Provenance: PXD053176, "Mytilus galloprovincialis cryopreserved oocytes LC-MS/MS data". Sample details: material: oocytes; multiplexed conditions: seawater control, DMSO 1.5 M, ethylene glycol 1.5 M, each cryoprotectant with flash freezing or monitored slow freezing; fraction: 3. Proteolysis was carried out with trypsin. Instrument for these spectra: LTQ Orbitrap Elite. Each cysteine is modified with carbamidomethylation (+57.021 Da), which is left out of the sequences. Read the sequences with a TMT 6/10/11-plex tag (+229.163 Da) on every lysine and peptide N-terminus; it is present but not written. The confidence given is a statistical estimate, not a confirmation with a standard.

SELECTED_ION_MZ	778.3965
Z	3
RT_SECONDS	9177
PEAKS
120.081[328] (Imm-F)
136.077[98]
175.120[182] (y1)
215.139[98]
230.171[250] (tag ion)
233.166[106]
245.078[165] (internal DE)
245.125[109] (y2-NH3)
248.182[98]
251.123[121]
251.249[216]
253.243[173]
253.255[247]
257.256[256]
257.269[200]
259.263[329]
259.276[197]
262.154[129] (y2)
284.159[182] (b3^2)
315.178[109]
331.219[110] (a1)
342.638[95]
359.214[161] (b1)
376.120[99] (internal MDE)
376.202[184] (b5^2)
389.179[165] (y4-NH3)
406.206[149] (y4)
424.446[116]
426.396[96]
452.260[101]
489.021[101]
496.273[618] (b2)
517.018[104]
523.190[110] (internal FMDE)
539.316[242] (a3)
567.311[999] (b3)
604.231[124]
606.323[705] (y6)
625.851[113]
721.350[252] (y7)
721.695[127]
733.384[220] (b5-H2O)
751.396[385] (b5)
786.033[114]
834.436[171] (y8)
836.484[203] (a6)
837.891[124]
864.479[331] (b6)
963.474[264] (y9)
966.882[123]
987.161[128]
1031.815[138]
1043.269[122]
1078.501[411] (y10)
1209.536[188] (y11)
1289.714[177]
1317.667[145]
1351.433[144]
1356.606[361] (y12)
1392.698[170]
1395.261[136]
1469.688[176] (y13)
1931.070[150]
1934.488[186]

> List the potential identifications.
EHAPSIIFMDEIDSIGSSR
Conf.: almost certain, 99%

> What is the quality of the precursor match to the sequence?
Calculated m/z: 778.3930; error: +4.5 ppm.

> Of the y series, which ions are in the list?
y1, y2, y4, y6, y7, y8, y9, y10, y11, y12 and y13.

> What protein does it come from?
26S proteasome regulatory subunit T6 (MGAL_10B071667, A0A8B6D762), residues 251 to 269.